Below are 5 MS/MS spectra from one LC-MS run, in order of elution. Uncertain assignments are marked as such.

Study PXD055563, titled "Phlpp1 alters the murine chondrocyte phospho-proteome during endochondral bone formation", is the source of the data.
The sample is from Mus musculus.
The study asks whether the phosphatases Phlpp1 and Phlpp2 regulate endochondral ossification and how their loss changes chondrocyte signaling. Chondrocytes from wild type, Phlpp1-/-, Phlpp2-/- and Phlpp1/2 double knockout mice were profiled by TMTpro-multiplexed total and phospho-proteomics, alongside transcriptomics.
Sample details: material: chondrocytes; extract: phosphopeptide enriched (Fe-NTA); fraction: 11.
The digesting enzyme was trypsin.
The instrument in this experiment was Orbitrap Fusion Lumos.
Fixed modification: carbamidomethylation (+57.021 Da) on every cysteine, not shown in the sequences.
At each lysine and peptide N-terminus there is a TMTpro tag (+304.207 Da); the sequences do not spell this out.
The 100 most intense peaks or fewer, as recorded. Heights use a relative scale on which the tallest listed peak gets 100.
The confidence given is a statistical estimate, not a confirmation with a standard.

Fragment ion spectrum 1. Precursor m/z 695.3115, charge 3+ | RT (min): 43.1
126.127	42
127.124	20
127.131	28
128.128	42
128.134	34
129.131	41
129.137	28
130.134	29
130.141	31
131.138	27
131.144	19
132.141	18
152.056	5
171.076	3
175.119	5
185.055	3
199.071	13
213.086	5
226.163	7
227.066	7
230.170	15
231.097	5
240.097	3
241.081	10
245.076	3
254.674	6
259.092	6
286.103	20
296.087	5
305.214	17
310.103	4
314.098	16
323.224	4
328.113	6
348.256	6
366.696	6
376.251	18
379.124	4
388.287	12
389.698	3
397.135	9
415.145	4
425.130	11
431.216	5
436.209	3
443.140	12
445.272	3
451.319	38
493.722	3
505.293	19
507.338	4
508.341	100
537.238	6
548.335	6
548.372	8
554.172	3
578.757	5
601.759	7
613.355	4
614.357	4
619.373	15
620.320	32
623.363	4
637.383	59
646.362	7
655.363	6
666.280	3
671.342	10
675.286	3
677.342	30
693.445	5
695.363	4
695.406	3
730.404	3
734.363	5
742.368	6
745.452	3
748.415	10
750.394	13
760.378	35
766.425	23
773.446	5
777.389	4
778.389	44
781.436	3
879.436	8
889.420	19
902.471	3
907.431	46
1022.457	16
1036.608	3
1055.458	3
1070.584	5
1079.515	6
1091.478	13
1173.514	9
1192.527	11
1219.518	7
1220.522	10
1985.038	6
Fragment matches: 126.127 reporter, 127.124 reporter, 127.131 reporter, 128.128 reporter, 128.134 reporter, 129.131 reporter, 129.137 reporter, 130.134 reporter, 130.141 reporter, 131.138 reporter, 131.144 reporter, 132.141 reporter, 213.086 int. TE-H2O, 226.163 y1^2, 227.066 int. ED-H2O, 231.097 int. TE, 241.081 int. EE-H2O, 245.076 int. ED, 254.674 y2^2, 259.092 int. EE, 305.214 intact tag, 348.256 a1, 376.251 b1, 451.319 y1, 505.293 b2, 508.341 y2, 619.373 y3-H2O, 620.320 b3, 637.383 y3, 677.342 b4, 748.415 y4-H2O, 750.394 a5, 760.378 b5-H2O, 766.425 y4, 778.389 b5, 879.436 a6, 889.420 b6-H2O, 907.431 b6, 1022.457 b7, 1079.515 y7-H3PO4, 1091.478 b8-H3PO4, 1220.522 b9-H3PO4
Candidates, best first:
1. AEDGTEDS(+79.97)EEEGK: 0.99

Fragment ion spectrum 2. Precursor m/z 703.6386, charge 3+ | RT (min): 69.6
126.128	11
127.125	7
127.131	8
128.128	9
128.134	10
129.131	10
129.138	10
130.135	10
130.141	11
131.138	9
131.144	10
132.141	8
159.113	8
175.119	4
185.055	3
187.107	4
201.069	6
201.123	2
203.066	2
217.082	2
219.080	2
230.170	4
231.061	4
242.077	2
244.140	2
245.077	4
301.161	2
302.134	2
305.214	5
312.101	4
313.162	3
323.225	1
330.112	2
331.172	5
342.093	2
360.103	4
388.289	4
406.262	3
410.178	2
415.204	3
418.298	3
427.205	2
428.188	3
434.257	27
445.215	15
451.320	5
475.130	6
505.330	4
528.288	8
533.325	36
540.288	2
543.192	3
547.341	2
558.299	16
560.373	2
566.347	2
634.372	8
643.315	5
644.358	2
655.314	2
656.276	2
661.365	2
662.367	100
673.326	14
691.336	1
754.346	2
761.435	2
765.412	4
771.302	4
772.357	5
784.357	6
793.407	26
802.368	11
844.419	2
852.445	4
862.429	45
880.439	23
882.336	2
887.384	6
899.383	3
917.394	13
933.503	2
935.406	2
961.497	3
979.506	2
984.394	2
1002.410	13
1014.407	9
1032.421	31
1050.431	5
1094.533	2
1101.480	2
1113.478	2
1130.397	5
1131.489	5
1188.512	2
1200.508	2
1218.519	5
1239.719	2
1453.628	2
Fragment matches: 126.128 reporter, 127.125 reporter, 127.131 reporter, 128.128 reporter, 128.134 reporter, 129.131 reporter, 129.138 reporter, 130.135 reporter, 130.141 reporter, 131.138 reporter, 131.144 reporter, 132.141 reporter, 159.113 int. SV-CO, 175.119 y1, 187.107 int. SV, 201.069 int. MS-H2O, 203.066 int. DD-CO, 217.082 int. DE-CO, 219.080 int. MS, 231.061 int. DD, 244.140 y2-H3PO4, 245.077 int. DE, 302.134 int. SVD, 305.214 intact tag, 331.172 y3-H3PO4, 342.093 int. DDE-H2O, 360.103 int. DDE, 406.262 a1, 434.257 b1, 445.215 y4-H3PO4, 475.130 int. DDED, 505.330 a2, 533.325 b2, 543.192 y4, 558.299 y5-H3PO4, 634.372 a3, 644.358 b3-H2O, 656.276 y5, 662.367 b3, 673.326 y6-H3PO4, 765.412 a4, 771.302 y6, 793.407 b4, 802.368 y7-H3PO4, 852.445 a5, 862.429 b5-H2O, 880.439 b5, 882.336 y7-H2O, 917.394 y8-H3PO4, 961.497 b6-H2O, 979.506 b6, 1032.421 y9-H3PO4, 1094.533 b7, 1130.397 y9, 1131.489 y10-H3PO4, 1218.519 y11-H3PO4, 1453.628 b10
Candidates, best first:
1. EVEMSVDDEDINSS(+79.97)R: 0.80
2. EVEMSVDDEDINS(+79.97)SR: 0.15
Same sequence; the site is what is uncertain.

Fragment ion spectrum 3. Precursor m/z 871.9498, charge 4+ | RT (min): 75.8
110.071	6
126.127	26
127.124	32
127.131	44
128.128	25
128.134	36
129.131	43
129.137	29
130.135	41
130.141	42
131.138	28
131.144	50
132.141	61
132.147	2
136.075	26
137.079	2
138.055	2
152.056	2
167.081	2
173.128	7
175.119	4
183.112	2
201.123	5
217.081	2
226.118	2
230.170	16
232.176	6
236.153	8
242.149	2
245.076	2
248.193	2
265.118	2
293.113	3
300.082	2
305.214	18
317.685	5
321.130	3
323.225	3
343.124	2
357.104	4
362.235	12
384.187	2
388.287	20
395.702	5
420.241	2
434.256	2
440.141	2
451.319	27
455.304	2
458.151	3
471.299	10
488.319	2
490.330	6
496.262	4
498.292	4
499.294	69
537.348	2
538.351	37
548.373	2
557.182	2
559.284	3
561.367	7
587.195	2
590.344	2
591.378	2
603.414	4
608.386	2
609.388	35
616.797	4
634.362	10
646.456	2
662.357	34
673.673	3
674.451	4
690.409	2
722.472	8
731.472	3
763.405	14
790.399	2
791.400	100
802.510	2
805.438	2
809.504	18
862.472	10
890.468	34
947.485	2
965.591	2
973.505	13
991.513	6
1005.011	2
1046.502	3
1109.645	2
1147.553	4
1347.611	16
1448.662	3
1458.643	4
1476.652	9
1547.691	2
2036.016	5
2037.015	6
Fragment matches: 110.071 imm H, 126.127 reporter, 127.124 reporter, 127.131 reporter, 128.128 reporter, 128.134 reporter, 129.131 reporter, 129.137 reporter, 130.135 reporter, 130.141 reporter, 131.138 reporter, 131.144 reporter, 132.141 reporter, 132.147 reporter, 136.075 imm Y, 137.079 imm Y+i, 173.128 int. VT-CO, 183.112 int. VT-H2O, 201.123 int. VT, 217.081 int. DE-CO, 242.149 int. LQ, 245.076 int. DE, 265.118 int. YE-CO, 293.113 int. YE, 305.214 intact tag, 362.235 b1, 451.319 y1, 471.299 a2, 490.330 int. GK, 496.262 b6^2, 499.294 b2, 538.351 y2, 559.284 b8-H3PO4^2, 561.367 int. AGK, 591.378 y3-H2O, 603.414 int. GKL, 609.388 y3, 616.797 b9-H3PO4^2, 634.362 a3, 662.357 b3, 674.451 int. KLQ, 690.409 int. EAGK, 722.472 y4, 731.472 int. GKLQ, 763.405 a4, 791.400 b4, 809.504 y5, 862.472 a5, 890.468 b5, 965.591 y7, 973.505 b6-H2O, 991.513 b6, 1109.645 y9, 1347.611 b10-H3PO4, 1476.652 b11-H3PO4, 1547.691 b12-H3PO4
Candidates, best first:
1. GHYEVTGS(+79.97)DDEAGKLQGSGVSLASK: 0.99

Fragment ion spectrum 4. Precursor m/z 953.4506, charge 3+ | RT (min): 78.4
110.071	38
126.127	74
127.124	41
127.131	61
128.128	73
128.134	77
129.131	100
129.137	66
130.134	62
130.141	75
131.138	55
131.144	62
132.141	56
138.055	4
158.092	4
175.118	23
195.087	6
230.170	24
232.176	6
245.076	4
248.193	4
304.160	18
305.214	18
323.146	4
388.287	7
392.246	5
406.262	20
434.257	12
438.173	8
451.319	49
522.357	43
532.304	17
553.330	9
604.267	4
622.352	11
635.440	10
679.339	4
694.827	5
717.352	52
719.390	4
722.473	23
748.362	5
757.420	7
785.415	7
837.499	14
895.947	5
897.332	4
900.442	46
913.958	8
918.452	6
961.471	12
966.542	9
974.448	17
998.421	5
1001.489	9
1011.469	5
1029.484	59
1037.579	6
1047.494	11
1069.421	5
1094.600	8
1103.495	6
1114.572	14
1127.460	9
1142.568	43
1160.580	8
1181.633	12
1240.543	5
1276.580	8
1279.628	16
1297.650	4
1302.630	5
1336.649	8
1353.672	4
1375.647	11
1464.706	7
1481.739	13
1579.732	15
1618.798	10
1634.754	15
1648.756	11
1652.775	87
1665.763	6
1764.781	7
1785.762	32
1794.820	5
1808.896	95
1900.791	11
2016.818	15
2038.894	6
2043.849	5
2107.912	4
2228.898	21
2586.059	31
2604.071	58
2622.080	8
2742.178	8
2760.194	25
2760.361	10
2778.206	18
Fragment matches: 110.071 imm H, 126.127 reporter, 127.124 reporter, 127.131 reporter, 128.128 reporter, 128.134 reporter, 129.131 reporter, 129.137 reporter, 130.134 reporter, 130.141 reporter, 131.138 reporter, 131.144 reporter, 132.141 reporter, 305.214 intact tag, 323.146 int. HGQ, 406.262 b1, 438.173 int. HGQD, 451.319 y1, 522.357 y2, 553.330 b2, 622.352 b3-H3PO4, 635.440 y3, 722.473 y4, 785.415 b4-H3PO4, 837.499 y5, 900.442 b5-H3PO4, 966.542 y6, 998.421 b5, 1029.484 b6-H3PO4, 1037.579 y7, 1094.600 y8, 1127.460 b6, 1142.568 b7-H3PO4, 1181.633 y9, 1240.543 b7, 1279.628 b8-H3PO4, 1336.649 b9-H3PO4, 1464.706 b10-H3PO4, 1481.739 y12, 1579.732 b11-H3PO4, 1618.798 y13, 1794.820 b14-H3PO4, 2038.894 b16-H3PO4
Candidates, best first:
1. TFS(+79.97)YDEIHGQDSGAEDSIAK: 0.99

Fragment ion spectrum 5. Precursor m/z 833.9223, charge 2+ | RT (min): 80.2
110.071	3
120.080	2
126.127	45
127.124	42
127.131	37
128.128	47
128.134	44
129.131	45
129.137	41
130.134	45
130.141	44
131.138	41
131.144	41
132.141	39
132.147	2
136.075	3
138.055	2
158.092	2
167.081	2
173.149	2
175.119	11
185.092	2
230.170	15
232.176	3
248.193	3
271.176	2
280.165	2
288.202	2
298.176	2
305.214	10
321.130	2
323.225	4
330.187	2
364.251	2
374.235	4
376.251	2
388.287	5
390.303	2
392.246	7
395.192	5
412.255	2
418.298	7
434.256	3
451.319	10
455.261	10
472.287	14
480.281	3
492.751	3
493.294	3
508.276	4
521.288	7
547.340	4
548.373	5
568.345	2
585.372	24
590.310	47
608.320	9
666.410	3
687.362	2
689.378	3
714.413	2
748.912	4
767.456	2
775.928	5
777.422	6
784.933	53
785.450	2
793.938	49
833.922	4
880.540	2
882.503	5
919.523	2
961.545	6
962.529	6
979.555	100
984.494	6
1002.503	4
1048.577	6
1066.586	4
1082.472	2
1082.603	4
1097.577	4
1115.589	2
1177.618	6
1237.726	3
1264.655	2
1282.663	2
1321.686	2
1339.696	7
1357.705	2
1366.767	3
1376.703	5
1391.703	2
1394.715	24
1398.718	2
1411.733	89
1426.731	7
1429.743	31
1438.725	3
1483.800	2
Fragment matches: 126.127 reporter, 127.124 reporter, 127.131 reporter, 128.128 reporter, 128.134 reporter, 129.131 reporter, 129.137 reporter, 130.134 reporter, 130.141 reporter, 131.138 reporter, 131.144 reporter, 132.141 reporter, 132.147 reporter, 158.092 y1-NH3, 167.081 int. PS-H2O, 175.119 y1, 185.092 int. PS, 271.176 y2-NH3, 280.165 int. LPS-H2O, 288.202 y2, 298.176 int. LPS, 305.214 intact tag, 364.251 a1, 392.246 b1, 395.192 int. PPAE, 455.261 y4-NH3, 472.287 y4, 493.294 a2, 508.276 int. PPAEL, 521.288 b2, 568.345 y5-NH3, 585.372 y5, 590.310 b3-H3PO4, 687.362 b4-H3PO4, 714.413 y6, 784.933 precursor-H3PO4^2, 785.450 y7, 833.922 precursor^2, 882.503 y8, 961.545 y9-H2O, 962.529 y9-NH3, 979.555 y9, 984.494 b7-H3PO4, 1048.577 y10-H3PO4, 1082.472 b7, 1097.577 b8-H3PO4, 1177.618 y11-H3PO4
Candidates, best first:
1. SES(+79.97)PPAELPSLR: 0.99